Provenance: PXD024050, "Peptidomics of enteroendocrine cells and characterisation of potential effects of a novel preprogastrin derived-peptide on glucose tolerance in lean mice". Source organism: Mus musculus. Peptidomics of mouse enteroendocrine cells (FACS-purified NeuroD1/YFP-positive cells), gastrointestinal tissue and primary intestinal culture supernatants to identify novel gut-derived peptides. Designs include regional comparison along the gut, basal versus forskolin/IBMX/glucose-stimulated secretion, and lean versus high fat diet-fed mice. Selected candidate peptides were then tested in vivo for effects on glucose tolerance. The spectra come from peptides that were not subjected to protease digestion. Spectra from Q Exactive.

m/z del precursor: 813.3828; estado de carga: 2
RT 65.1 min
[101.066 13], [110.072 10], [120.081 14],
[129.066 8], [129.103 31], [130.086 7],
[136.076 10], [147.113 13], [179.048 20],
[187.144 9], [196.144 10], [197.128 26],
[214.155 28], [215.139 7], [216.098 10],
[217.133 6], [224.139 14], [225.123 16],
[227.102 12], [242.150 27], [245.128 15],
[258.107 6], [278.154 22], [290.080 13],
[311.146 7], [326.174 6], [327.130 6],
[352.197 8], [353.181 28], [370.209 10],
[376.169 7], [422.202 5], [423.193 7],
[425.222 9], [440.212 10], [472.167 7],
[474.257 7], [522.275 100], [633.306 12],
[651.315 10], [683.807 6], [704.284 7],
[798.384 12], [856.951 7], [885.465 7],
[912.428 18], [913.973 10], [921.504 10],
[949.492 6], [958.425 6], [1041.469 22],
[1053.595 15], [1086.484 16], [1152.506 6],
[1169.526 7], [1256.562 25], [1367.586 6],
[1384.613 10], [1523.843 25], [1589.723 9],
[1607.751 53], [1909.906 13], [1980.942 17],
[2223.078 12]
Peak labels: y(1) 147.113; y(2) 278.154; y(3) 425.222; y(4) 522.275; y(5) 651.315; y(6) 798.384; y(7) 912.428; y(8) 1041.469; y(9) 1169.526; y(10) 1256.562; y(11) 1384.613; b(2) 242.150; b(3) 370.209; y(1)-H2O 129.103; y(1)-NH3 130.086; y(5)-H2O 633.306; y(9)-NH3 1152.506; y(11)-NH3 1367.586; y(11)-H2O++ 683.807; b(2)-H2O 224.139; b(2)-NH3 225.123; b(3)-H2O 352.197; b(3)-NH3 353.181; b(4)-NH3 440.212; b(8)-NH3 958.425; b(9)-H2O 1086.484; a(2) 214.155; int. QS 216.098; int. PF-CO 217.133; int. EP 227.102; int. PF 245.128; int. QE 258.107; int. PFM 376.169; imm(F) 120.081
Ranked matches:
  QLQSQENFEPFMK (confidence 99%)
Modified residues: none; Monoisotopic mass: 1624.7555 Da; Mass error: -2.8 ppm; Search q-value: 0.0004; From protein: Fatty acid-binding protein, liver (Fabp1, P12710); Protein positions: 8-20; Precursor neutral mass: 1624.751 Da; Order not fixed by the main ion series: Q1-L2